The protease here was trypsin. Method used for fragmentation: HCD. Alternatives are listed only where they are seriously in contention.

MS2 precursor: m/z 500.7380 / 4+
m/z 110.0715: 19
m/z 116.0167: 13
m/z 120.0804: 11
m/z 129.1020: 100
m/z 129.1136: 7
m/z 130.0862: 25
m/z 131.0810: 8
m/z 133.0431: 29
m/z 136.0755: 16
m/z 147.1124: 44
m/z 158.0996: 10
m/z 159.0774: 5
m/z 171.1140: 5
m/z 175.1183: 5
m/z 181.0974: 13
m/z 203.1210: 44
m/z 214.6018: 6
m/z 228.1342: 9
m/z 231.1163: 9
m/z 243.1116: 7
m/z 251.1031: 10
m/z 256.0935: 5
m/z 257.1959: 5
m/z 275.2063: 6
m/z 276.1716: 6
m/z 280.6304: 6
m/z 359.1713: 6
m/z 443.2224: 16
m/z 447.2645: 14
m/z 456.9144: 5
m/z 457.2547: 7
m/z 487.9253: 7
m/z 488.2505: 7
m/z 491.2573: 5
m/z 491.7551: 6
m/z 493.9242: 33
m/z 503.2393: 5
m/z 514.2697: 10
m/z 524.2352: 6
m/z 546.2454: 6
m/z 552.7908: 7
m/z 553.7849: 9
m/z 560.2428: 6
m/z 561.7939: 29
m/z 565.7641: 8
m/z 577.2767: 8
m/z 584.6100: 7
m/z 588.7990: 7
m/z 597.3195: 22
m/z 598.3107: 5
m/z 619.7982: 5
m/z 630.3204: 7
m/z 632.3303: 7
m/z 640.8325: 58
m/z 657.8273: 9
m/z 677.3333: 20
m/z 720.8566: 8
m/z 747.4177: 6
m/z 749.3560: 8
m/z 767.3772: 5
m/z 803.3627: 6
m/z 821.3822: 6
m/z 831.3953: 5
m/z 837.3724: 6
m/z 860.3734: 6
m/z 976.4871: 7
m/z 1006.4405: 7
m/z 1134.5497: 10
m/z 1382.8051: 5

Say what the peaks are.
y_1 147.1124
y_2 275.2063
y_7++ 447.2645
y_9++ 561.7939
y_10++ 597.3195
y_11++ 640.8325
y_12++ 720.8566
y_13++ 749.3560
y_15++ 821.3822
b_2 231.1163
b_3 359.1713
b_6 560.2428
y_1-H2O 129.1020
y_1-NH3 130.0862
y_2-H2O 257.1959
y_9-H2O++ 552.7908
y_10-NH3++ 588.7990
y_11-NH3++ 632.3303
a_2 203.1210
immonium F 120.0804
immonium R 129.1136
immonium C(cam) 133.0431

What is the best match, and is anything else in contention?
MVQSGGC(+57.02)SANDSREVFKK
Chance of being right: 99%

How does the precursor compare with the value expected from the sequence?
Referenced to the computed m/z of 500.7386, the error is -1.1 ppm.